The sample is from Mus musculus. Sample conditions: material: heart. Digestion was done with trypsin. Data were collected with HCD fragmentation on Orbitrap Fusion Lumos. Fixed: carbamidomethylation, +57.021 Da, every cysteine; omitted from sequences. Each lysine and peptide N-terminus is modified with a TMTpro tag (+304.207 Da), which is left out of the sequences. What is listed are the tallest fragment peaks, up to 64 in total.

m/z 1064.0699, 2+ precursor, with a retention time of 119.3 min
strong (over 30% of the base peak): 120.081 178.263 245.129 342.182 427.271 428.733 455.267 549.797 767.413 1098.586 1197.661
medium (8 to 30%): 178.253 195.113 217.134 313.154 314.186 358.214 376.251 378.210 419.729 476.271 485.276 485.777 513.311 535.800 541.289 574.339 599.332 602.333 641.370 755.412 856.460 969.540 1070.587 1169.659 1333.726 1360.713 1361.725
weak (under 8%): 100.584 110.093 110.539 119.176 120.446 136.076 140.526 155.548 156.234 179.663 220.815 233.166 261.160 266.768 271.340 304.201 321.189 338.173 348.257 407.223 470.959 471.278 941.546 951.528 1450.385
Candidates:
#1 AHQNTLEVYPPFLFF (prob. 99%)
Chemical formula: C98[13C]7H148N20[15N]2O25; Theoretical neutral mass: 2126.1162 Da; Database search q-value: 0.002; Cleavage: one end was not made by the enzyme; Order not fixed by the main ion series: P10-L13
Fragment matches:
| m/z | ion |
|---|---|
| 120.081 | imm F |
| 136.076 | imm Y |
| 313.154 | y2 |
| 342.182 | internal-PPF |
| 348.257 | a1 |
| 358.214 | internal-PFL |
| 376.251 | b1 |
| 455.267 | internal-PPFL |
| 513.311 | b2 |
| 541.289 | b7-NH3++ |
| 549.797 | b7++ |
| 599.332 | b8++ |
| 602.333 | internal-PPFLF |
| 641.370 | b3 |
| 755.412 | b4 |
| 767.413 | y6 |
| 856.460 | b5 |
| 941.546 | a6 |
| 951.528 | b6-H2O |
| 969.540 | b6 |
| 1070.587 | a7 |
| 1098.586 | b7 |
| 1169.659 | a8 |
| 1197.661 | b8 |
| 1360.713 | b9 |
| 1361.725 | b9 iso1 |